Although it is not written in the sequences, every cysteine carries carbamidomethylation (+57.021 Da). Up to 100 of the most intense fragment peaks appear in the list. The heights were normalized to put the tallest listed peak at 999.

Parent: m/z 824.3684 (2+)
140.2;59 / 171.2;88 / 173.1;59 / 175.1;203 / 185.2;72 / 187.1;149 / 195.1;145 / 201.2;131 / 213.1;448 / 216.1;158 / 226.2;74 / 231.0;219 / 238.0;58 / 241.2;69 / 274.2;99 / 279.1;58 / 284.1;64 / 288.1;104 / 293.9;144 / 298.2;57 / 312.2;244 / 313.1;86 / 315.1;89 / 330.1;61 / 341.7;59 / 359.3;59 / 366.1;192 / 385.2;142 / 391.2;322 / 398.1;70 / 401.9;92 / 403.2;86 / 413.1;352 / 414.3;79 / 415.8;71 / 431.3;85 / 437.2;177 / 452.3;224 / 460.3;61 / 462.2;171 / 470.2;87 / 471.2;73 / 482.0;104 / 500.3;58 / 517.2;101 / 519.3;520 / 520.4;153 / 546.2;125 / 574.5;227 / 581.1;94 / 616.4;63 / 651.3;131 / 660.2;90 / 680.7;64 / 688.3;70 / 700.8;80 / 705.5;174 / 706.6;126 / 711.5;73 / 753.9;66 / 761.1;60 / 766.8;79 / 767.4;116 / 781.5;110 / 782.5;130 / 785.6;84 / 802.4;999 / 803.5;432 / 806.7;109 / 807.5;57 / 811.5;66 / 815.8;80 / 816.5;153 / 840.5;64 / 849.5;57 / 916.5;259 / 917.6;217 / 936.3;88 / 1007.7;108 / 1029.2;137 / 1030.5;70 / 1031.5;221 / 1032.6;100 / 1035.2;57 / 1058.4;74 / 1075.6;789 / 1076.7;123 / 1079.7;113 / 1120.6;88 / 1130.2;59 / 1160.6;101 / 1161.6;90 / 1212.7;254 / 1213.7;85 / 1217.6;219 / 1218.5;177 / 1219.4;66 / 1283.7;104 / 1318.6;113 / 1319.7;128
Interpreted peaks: 175.1 (y(1)), 391.2 (y(3)), 462.2 (y(4)), 519.3 (y(5)), 705.5 (y(6)), 802.4 (y(7)), 401.9 (y(7)^2+), 916.5 (y(8)), 1031.5 (y(9)), 1160.6 (y(10)), 581.1 (y(10)^2+), 1217.6 (y(11)), 1318.6 (y(12)), 231.0 (b(2)), 330.1 (b(3)), 431.3 (b(4)), 688.3 (y(6)-17), 213.1 (b(2)-18), 312.2 (b(3)-18), 413.1 (b(4)-18), 470.2 (b(5)-18), 403.2 (a(4)), 460.3 (a(5)), 414.3 (b(4)-18 isotope), 520.4 (y(5) isotope), 803.5 (y(7) isotope), 1032.6 (y(9) isotope), 1161.6 (y(10) isotope), 1218.5 (y(11) isotope)
Best candidate: ETVTGEDNPWGASER [0.99]
Mods: none | Precursor mass error: +3.0 ppm | Cleavages seen: 12 of 14 | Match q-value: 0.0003 | Residues whose order the peaks leave open: E1-T2, S13-E14

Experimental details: organism=Methylorubrum extorquens PA1. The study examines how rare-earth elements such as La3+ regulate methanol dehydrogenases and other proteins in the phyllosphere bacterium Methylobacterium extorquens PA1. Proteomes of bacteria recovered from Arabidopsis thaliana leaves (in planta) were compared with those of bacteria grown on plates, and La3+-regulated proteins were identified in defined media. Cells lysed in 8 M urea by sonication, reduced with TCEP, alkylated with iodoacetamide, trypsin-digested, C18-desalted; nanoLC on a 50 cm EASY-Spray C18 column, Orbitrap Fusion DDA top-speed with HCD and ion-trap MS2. The enzyme used for digestion was trypsin. The mass spectrometer used was Orbitrap Fusion, with HCD as the fragmentation method. Fragment masses are of low resolution, good to about 0.5 m/z.